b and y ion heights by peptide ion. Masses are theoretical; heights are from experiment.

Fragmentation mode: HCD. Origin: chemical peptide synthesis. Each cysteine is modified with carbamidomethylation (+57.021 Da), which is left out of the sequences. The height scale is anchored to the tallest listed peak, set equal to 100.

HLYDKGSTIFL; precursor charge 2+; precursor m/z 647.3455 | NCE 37
132.102 13 "y1"
251.150 100 "b2"
279.170 47 "y2"
414.214 19 "b3"
529.241 20 "b4"
657.336 36 "b5"
714.357 13 "b6"
801.389 10 "b7"
902.437 25 "b8"
1015.521 9 "b9"

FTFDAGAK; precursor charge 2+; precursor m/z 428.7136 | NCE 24
147.113 3 "y1"
218.150 2 "y2"
249.123 29 "b2"
275.171 4 "y3"
304.656 2 "y6²⁺"
346.208 19 "y4"
355.179 3 "y7²⁺"
461.235 14 "y5"
608.304 100 "y6"
709.352 46 "y7"

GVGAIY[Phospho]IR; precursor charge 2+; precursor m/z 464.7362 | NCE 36
157.097 26 "b2"
175.119 31 "y1"
214.119 23 "b3"
285.156 3 "b4"
288.203 10 "y2"
322.662 8 "y4²⁺"
531.233 52 "y3"
644.317 47 "y4"
715.354 13 "y5"
754.354 3 "b7"
772.375 100 "y6"

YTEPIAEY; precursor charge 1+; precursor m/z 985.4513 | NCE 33
182.081 12 "y1"
265.118 34 "b2"
311.124 7 "y2"
382.161 20 "y3"
394.161 21 "b3"
491.214 27 "b4"
495.245 7 "y4"
592.298 100 "y5"
604.298 11 "b5"
675.335 15 "b6"
721.340 2 "y6"
804.377 6 "b7"

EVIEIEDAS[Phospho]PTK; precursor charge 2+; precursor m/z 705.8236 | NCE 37
147.113 81 "y1"
229.118 100 "b2"
342.202 19 "b3"
345.213 62 "y3"
471.245 15 "b4"
698.276 17 "y6"
827.318 23 "y7"
940.402 30 "y8"